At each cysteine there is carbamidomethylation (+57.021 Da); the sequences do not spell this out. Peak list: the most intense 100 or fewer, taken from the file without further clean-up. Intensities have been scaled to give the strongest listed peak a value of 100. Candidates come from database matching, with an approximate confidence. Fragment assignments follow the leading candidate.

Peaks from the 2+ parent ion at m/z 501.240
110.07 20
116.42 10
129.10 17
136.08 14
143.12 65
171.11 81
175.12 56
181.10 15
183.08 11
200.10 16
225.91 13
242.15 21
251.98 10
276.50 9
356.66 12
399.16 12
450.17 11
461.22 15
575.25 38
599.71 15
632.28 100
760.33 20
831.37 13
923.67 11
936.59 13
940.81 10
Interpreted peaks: 632.28 (y8+); 171.11 (b2+); 143.12 (a2+); 175.12 (y1+); 575.25 (y7+); 242.15 (b3+); 760.33 (y9+); 200.10 (internal-AQ); 461.22 (y5+); 831.37 (y10+)
Candidate: GLAQGGGGGGDR [high]
Modifications: none | Calculated monoisotopic mass: 1000.4686 Da | Organism: Oryza sativa | Neutral mass: 1000.465 Da | Termini: one end was not made by the enzyme | Residues the ladder does not order: G1-L2, G8-D11

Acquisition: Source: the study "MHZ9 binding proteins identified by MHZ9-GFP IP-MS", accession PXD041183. Sample source (organism): Oryza sativa. Seedlings treated with ethylene, proteins extracted in NP-40 IP buffer, GFP-Trap bead immunoprecipitation, elution in SDS loading buffer; LC-MS/MS on a Q Exactive. Recorded for this sample: material: etiolated seedlings; treatment: ethylene; dose: 10 μL/L; time: 8 h ethylene, 2-day-old seedlings; extract: GFP-Trap immunoprecipitation. Digestion enzyme: trypsin. The instrument was Q Exactive.